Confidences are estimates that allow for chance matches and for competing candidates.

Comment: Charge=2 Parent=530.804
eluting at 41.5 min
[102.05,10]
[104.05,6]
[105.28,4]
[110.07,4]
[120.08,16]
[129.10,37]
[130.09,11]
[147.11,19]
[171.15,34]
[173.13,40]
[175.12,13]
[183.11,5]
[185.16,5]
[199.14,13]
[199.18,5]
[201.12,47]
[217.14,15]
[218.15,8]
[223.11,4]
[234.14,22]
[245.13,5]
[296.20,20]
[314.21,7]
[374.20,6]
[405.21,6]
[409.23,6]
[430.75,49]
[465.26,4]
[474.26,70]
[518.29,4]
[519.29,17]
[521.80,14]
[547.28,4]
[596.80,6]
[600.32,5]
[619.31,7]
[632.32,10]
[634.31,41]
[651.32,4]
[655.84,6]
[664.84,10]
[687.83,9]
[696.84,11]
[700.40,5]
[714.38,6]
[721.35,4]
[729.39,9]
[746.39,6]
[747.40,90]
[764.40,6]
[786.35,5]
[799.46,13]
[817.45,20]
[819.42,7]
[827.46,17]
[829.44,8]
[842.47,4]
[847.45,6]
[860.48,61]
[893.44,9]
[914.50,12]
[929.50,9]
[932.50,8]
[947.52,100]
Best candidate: ISIIDRESK, probability 99%
Formula: C45H81N13O16 | Explained intensity: 69% | Bonds covered: 7 of 8 | Protein: Coenzyme A biosynthesis bifunctional protein CoaBC (coaBC, A0A6N2VYR2) | Protein positions: 370-378 | Protein's organism: Bacteroides intestinalis | Precursor neutral mass: 1059.593 Da | Order taken from the database: R6-E7
Labelled peaks:
[102.05,10] <E immonium>
[104.05,6] <unknown>
[105.28,4] <unknown>
[110.07,4] <unknown>
[120.08,16] <unknown>
[129.10,37] <y(1)-H2O>
[130.09,11] <y(1)-NH3>
[147.11,19] <y(1)>
[171.15,34] <unknown>
[173.13,40] <a(2)>
[175.12,13] <unknown>
[183.11,5] <b(2)-H2O>
[185.16,5] <unknown>
[199.14,13] <unknown>
[199.18,5] <unknown>
[201.12,47] <b(2)>
[217.14,15] <unknown>
[218.15,8] <unknown>
[223.11,4] <unknown>
[234.14,22] <y(2)>
[245.13,5] <unknown>
[296.20,20] <b(3)-H2O>
[314.21,7] <b(3)>
[374.20,6] <y(6)++>
[405.21,6] <unknown>
[409.23,6] <unknown>
[430.75,49] <y(7)++>
[465.26,4] <y(8)-H2O++>
[474.26,70] <y(8)++>
[518.29,4] <unknown>
[519.29,17] <y(4)>
[521.80,14] <parent-H2O++>
[547.28,4] <unknown>
[596.80,6] <unknown>
[600.32,5] <unknown>
[619.31,7] <unknown>
[632.32,10] <unknown>
[634.31,41] <y(5)>
[651.32,4] <unknown>
[655.84,6] <unknown>
[664.84,10] <unknown>
[687.83,9] <unknown>
[696.84,11] <unknown>
[700.40,5] <unknown>
[714.38,6] <unknown>
[721.35,4] <unknown>
[729.39,9] <y(6)-H2O>
[746.39,6] <unknown>
[747.40,90] <y(6)>
[764.40,6] <unknown>
[786.35,5] <unknown>
[799.46,13] <unknown>
[817.45,20] <unknown>
[819.42,7] <unknown>
[827.46,17] <b(7)>
[829.44,8] <unknown>
[842.47,4] <y(7)-H2O>
[847.45,6] <unknown>
[860.48,61] <y(7)>
[893.44,9] <unknown>
[914.50,12] <b(8)>
[929.50,9] <y(8)-H2O>
[932.50,8] <unknown>
[947.52,100] <y(8)>
Likely also present: VVEAGNKEVM(ox)ITER, charge 3, m/z 530.94; its peaks: y(1) 175.12, b(2) 199.14, y(3) 405.21, y(4) 518.29, y(6) 764.40, y(7) 893.44

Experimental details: Enzyme: trypsin. Note that the data were acquired on Orbitrap Exploris 480 with HCD fragmentation.